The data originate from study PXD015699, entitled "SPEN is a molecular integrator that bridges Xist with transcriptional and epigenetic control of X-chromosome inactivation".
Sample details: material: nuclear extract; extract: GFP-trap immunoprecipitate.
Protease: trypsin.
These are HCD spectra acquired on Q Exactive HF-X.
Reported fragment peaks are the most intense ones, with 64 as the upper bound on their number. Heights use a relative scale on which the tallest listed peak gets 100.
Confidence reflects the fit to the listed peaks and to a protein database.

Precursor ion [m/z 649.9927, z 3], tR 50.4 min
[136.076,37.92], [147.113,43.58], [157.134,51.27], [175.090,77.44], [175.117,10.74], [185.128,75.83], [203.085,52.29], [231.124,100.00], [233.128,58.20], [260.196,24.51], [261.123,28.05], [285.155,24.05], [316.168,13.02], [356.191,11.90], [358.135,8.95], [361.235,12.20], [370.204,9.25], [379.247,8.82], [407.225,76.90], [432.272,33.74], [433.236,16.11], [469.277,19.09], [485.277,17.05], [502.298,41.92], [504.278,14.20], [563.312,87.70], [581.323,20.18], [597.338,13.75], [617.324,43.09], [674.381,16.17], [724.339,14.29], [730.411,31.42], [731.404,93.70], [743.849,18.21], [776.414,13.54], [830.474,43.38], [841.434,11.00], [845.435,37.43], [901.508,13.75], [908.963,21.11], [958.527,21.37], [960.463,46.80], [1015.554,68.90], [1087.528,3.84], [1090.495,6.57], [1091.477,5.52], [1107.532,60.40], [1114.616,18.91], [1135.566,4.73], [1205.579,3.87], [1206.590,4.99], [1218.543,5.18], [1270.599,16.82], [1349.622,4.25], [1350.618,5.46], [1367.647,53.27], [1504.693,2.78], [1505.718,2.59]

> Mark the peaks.
m/z 136.076: Imm-Y
m/z 147.113: y1
m/z 175.090: a2
m/z 203.085: b2
m/z 233.128: PY-28 internal
m/z 260.196: y2
m/z 261.123: PY internal
m/z 316.168: b3
m/z 356.191: NQI internal
m/z 358.135: DNQ internal
m/z 379.247: LKH internal
m/z 502.298: y4
m/z 563.312: b5-18
m/z 581.323: b5
m/z 617.324: y5
m/z 730.411: y6
m/z 743.849: y12-18^2
m/z 841.434: b7
m/z 845.435: y7
m/z 908.963: y15^2
m/z 960.463: y8
m/z 1090.495: y9-17
m/z 1107.532: y9
m/z 1270.599: y10
m/z 1350.618: y11-17
m/z 1367.647: y11
m/z 1504.693: y12

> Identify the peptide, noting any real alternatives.
MALKHPYFDDLDNQIK
Confidence in the match: 99%
Likely co-fragmented peptide: ALVGGAVGGLAGAASK, 2+, precursor 649.88. Ions: b2 185.128, b6 469.277, y6 504.278, y8 674.381, y9 731.404, y10 830.474, y11 901.508, y12 958.527, y13 1015.554, y14 1114.616